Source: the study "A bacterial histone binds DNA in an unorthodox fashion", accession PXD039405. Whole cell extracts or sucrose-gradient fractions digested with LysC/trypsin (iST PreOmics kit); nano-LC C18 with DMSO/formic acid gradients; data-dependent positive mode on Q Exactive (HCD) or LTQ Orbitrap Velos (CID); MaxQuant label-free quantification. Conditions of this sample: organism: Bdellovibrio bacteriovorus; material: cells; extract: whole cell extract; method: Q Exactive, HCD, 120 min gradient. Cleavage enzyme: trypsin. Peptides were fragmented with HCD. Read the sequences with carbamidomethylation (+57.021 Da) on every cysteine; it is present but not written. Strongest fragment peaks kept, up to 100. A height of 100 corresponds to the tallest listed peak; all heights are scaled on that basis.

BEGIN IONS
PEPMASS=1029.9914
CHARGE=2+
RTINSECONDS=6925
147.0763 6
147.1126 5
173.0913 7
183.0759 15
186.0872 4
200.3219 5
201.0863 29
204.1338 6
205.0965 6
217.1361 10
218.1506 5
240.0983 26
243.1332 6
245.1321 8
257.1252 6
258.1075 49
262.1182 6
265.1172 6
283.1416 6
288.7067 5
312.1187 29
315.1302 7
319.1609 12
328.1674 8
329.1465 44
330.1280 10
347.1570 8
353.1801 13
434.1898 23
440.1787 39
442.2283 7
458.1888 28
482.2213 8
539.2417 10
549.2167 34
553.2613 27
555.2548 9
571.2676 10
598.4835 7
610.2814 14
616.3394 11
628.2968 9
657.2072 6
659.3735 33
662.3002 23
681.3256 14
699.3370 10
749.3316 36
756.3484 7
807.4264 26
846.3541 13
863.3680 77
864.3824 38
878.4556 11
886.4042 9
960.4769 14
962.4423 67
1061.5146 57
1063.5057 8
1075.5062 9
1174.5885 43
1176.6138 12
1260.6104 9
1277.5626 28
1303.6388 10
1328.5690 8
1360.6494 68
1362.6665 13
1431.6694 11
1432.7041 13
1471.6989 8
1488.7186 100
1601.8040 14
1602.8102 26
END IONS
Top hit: EAEQLGAGEIVVNSIDDDGK, confident
Molecular formula: C85H139N23O36
Calculated monoisotopic mass: 2057.9753 Da
Share of listed intensity explained: 73%
Cleavages seen: 18 of 19
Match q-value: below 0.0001
From protein: imidazole glycerol-phosphate synthase (hisF, Q6MME3)
Position in protein: 161-180
Order taken from the database: E1-A2
Assigned peaks: y1+ 147.1126, a2+ 173.0913, b2-H2O+ 183.0759, internal GAG 186.0872, b2+ 201.0863, y2+ 204.1338, internal EQ-H2O 240.0983, internal EI 243.1332, internal EQ 258.1075, b3-H2O+ 312.1187, internal GAGE 315.1302, y3+ 319.1609, internal AEQ 329.1465, b3+ 330.1280, y4+ 434.1898, b4-H2O+ 440.1787, internal AEQL 442.2283, b4+ 458.1888, y5+ 549.2167, b5-H2O+ 553.2613, b5+ 571.2676, b6-H2O+ 610.2814, b6+ 628.2968, y6+ 662.3002, b7-H2O+ 681.3256, b7+ 699.3370, y7+ 749.3316, b8+ 756.3484, y8-NH3+ 846.3541, y8+ 863.3680, y9+ 962.4423, y10+ 1061.5146, y11+ 1174.5885, y12+ 1303.6388, y13+ 1360.6494, y14+ 1431.6694, y15-NH3+ 1471.6989, y15+ 1488.7186, y16+ 1601.8040, y16+ isotope 1602.8102
Probably co-isolated: GFGFVEM(ox)SDDSAADQAIER (2+, m/z 1030.95): b2+ 205.0965, b3+ 262.1182, y5+ 616.3394, y9+ 960.4769, y10+ 1075.5062, y12+ 1277.5626